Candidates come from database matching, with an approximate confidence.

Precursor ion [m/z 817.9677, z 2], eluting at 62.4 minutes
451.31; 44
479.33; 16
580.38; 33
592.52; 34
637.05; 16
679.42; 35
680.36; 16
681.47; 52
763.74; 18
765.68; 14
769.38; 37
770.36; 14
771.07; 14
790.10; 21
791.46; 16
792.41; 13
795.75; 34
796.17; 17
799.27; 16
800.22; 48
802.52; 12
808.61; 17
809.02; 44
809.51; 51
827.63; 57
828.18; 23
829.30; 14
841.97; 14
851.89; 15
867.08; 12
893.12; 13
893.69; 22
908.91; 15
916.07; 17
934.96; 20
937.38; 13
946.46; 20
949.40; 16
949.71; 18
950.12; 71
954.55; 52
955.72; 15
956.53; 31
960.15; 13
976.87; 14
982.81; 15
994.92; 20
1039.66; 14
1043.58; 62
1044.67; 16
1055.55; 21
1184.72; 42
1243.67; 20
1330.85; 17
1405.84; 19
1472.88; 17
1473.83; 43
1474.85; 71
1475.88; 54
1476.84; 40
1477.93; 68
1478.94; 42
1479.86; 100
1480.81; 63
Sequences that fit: {"[TMTpro]-SSLSFQTEK[TMTpro]": 0.99}
Elemental formula: C60[13C]14H121N13[15N]4O23
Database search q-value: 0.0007
Peptide ends: one end was not made by the enzyme
Peak assignments:
- y1 or a2, 451.31
- b2, 479.33
- y2, 580.38
- b3, 592.52
- b4, 679.42
- b4+i, 680.36
- y3, 681.47
- y4-H2O, 791.46
- parent-H2O^2, 809.02
- y4, 809.51
- b6, 954.55
- b6+i, 955.72
- y5, 956.53
- y6, 1043.58
- y6+i, 1044.67
- b7, 1055.55
- b8, 1184.72
- y8, 1243.67

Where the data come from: Organism of origin: Macaca mulatta. Experimental condition: run type: fraction series; material: seminal fluid; mixed conditions: pre-THC, moderate THC, heavy THC and post-discontinuation samples plus pooled reference. Proteolysis was carried out with trypsin. Analysis was carried out on Orbitrap Fusion. Fragments were measured at unit resolution, so match them within 0.5 m/z.